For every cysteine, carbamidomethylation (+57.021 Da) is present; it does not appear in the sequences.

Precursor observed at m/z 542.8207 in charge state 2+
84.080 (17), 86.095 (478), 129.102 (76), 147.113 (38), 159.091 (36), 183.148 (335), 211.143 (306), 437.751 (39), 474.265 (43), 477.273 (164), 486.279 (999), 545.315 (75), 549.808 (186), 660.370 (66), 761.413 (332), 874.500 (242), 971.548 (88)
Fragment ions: {"y(1)": 147.113, "y(5)": 660.370, "y(6)": 761.413, "y(7)": 874.500, "y(7)^2": 437.751, "y(8)": 971.548, "y(8)^2": 486.279, "b(2)": 211.143, "y(1)-H2O": 129.102, "y(8)-H2O^2": 477.273, "a(2)": 183.148, "imm. K-NH3": 84.080, "imm. L/I": 86.095}
Assignment: LPLTDELRK
Confidence: 99%
Next best: none found
Modifications: none; Formula: C48H85N13O15; Calculated mass: 1083.6288 Da; Precursor mass error: -1.8 ppm; Bonds covered: 5 of 8; From protein: Dual-action ribosomal maturation protein DarP (darP, Q88PA9); Residues: 43-51; Protein's organism: Pseudomonas putida; Neutral mass: 1083.627 Da; Residues whose order the peaks leave open: D5-R8

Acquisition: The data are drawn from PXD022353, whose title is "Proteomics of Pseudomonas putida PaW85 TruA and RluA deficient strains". Sample: Pseudomonas putida KT2440. Conditions of this sample: strain: PaW85 (KT2440 isogenic); material: whole cells; genotype: truA deletion; medium: M9 glucose + casamino acids; time: mid-log phase. Peptides were produced with trypsin as the protease. Source instrument: LTQ Orbitrap XL.